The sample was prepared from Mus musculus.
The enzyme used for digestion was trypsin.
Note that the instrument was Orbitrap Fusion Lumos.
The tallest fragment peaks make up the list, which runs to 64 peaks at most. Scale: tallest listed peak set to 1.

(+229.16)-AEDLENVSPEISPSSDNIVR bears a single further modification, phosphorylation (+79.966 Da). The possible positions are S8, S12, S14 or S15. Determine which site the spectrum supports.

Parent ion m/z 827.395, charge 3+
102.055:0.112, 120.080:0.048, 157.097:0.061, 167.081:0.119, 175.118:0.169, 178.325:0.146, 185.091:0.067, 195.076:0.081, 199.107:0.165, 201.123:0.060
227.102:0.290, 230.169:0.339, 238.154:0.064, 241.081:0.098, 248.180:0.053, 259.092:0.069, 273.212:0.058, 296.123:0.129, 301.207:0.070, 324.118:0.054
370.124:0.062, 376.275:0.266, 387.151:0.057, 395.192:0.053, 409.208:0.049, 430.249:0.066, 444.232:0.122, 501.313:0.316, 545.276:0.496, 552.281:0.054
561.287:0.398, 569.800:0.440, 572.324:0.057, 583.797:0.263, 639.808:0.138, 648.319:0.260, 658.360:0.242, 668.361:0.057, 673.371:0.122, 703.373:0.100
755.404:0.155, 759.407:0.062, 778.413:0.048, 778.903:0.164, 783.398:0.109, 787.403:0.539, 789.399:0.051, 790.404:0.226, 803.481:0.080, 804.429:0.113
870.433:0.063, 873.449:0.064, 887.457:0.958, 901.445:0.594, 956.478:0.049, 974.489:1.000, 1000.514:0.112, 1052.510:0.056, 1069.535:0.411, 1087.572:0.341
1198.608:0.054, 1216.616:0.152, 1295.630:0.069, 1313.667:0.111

Modified at S8: (+229.16)-AEDLENVS(+79.97)PEISPSSDNIVR. y9 at 974.489, y10 at 1087.572 and y11 at 1216.616 can be matched with the modification on S8, but not with it on S12. Evidence: y8 at 887.457, y9 at 974.489 and y10 at 1087.572. Fits S8. Does not fit S14. y8 at 887.457, y9 at 974.489 and y10 at 1087.572 will fit S8 but will not fit S15.

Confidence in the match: 99%
Ion assignments: [(102.055, "imm. E"), (157.097, "internal-SP-CO"), (167.081, "internal-SP-H2O"), (175.118, "y1"), (185.091, "internal-SP"), (199.107, "internal-PE-CO"), (201.123, "internal-IS"), (227.102, "internal-PE"), (230.169, "whole tag"), (273.212, "a1"), (301.207, "b1"), (387.151, "internal-PSSD"), (430.249, "b2"), (444.232, "y8++"), (501.313, "y4"), (545.276, "b3"), (658.360, "b4"), (703.373, "y6"), (759.407, "a5"), (787.403, "b5"), (790.404, "y7"), (870.433, "y8-NH3"), (873.449, "a6"), (887.457, "y8"), (901.445, "b6"), (956.478, "y9-H2O"), (974.489, "y9"), (1000.514, "b7"), (1069.535, "b8-H3PO4"), (1087.572, "y10"), (1198.608, "y11-H2O"), (1216.616, "y11"), (1295.630, "b10-H3PO4"), (1313.667, "y12")]